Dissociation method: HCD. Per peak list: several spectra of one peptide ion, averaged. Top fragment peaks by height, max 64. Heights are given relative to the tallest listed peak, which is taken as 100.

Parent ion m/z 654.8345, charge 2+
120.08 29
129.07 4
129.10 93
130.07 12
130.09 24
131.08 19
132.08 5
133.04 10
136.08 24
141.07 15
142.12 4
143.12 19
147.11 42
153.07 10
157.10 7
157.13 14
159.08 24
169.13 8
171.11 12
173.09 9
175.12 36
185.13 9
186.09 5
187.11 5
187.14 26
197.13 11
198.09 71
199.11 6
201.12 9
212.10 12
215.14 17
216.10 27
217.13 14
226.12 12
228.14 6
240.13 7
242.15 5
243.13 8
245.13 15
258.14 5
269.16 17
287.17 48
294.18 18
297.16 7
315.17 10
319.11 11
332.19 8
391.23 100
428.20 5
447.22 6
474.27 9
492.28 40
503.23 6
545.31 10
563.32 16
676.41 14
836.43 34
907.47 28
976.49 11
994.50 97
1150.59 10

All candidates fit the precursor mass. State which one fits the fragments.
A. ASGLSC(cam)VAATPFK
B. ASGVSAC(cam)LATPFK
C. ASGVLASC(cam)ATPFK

Answer: B
Per candidate, the matched b and y ions number 9 for A, 13 for B and 10 for C.

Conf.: 0.99
Identified fragments:
147.11 y1
294.18 y2
391.23 y3
492.28 y4
563.32 y5
676.41 y6
836.43 y7
907.47 y8
994.50 y9
1150.59 y11
159.08 b2
216.10 b3
315.17 b4
129.10 y1-H2O
130.09 y1-NH3
474.27 y4-H2O
545.31 y5-H2O
976.49 y9-H2O
141.07 b2-H2O
198.09 b3-H2O
297.16 b4-H2O
131.08 a2
287.17 a4
157.10 internal GV
157.13 internal LA-CO
171.11 internal TP-CO
173.09 internal AT
185.13 internal LA
187.11 internal VS
199.11 internal TP
217.13 internal PF-CO
240.13 internal VSA-H2O
245.13 internal PF
258.14 internal VSA
319.11 internal SAC(cam)
120.08 imm. F
133.04 imm. C(cam)